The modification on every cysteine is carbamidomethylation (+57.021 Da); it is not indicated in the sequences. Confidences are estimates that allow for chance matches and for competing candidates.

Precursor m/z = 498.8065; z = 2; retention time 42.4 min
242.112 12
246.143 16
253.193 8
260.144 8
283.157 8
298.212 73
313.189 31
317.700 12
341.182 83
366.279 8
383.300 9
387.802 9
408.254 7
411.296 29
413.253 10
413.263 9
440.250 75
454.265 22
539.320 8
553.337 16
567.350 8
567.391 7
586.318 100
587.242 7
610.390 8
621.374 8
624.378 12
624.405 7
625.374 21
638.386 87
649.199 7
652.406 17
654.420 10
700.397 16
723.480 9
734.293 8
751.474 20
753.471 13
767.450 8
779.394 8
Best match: LALLPSGVVQ
Probability: 0.60
Also possible: anything else [0.40]
Observed mass: 995.598 Da
Fragment annotation:
242.112	internal-PSG
246.143	y2+
298.212	b3+
341.182	internal-PSGV
383.300	a4+
411.296	b4+
440.250	internal-PSGVV
586.318	y6+
624.405	a7+
652.406	b7+
723.480	a8+
751.474	b8+

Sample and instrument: The biological material was derived from Caulobacter vibrioides NA1000. Experimental condition: strain: NA1000; material: whole cells. The protein sample was treated with trypsin for digestion. The data come from timsTOF Pro.